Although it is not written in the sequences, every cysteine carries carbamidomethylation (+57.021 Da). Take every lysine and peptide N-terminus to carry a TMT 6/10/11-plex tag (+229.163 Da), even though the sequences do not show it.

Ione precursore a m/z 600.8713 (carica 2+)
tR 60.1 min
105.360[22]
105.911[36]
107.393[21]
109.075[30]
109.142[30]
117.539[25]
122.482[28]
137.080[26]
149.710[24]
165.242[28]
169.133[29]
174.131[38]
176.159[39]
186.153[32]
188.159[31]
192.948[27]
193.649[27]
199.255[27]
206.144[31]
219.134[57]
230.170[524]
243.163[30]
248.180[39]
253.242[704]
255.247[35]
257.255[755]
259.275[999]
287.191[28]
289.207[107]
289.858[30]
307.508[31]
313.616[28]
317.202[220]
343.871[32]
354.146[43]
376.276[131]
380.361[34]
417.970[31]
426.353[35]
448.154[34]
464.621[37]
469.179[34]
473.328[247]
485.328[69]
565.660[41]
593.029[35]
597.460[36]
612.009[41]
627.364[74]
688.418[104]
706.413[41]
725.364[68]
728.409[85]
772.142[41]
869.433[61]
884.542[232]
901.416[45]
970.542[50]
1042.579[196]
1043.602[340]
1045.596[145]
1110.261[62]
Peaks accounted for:
230.17 cleaved tag
289.21 a1
317.20 b1
376.28 y1
473.33 y2
485.33 a3
627.36 b4
688.42 y4
728.41 b5
884.54 y6
Leading candidate: SPVNTPK (90%)
Modified residues: only the fixed ones
Chemical formula: C48[13C]8H95N11[15N]2O15
Bonds covered: 5 of 6
Species: Mytilus galloprovincialis
Precursor neutral mass: 1199.728 Da
Residues whose order the peaks leave open: P2-V3

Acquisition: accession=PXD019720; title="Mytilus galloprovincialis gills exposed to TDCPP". Biological source: Mytilus galloprovincialis. Experimental condition: run type: fraction series; material: gills; mixed conditions: control, solvent control (acetone) and TDCPP 10 µg/L at 7 and 28 days; extract: high pH reversed-phase peptide fraction; fraction: fraction 5. Protein cleavage by trypsin. Instrument used: LTQ Orbitrap Elite.